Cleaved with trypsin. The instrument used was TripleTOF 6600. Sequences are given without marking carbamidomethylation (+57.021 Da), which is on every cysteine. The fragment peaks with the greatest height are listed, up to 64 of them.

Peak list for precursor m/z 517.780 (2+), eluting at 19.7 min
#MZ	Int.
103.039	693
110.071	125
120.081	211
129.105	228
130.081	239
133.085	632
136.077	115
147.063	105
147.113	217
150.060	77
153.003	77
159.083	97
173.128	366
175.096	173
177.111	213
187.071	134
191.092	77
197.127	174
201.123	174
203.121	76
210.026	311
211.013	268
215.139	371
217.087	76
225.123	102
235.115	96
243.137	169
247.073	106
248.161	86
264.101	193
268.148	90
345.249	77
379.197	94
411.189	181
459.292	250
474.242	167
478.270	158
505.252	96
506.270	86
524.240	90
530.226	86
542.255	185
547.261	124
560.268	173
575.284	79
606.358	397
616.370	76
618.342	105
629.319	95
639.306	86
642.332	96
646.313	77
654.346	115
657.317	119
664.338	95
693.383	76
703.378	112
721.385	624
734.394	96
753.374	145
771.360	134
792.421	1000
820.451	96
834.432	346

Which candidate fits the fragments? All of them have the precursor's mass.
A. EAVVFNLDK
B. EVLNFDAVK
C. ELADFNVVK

Candidate C: ELADFNVVK.

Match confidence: confident, 99%
Assigned peaks:
m/z 120.081: immonium F
m/z 147.113: y1
m/z 215.139: a2
m/z 225.123: b2-H2O
m/z 243.137: b2
m/z 345.249: y3
m/z 411.189: b4-H2O
m/z 459.292: y4
m/z 606.358: y5
m/z 703.378: y6-H2O
m/z 721.385: y6
m/z 771.360: b7-H2O
m/z 792.421: y7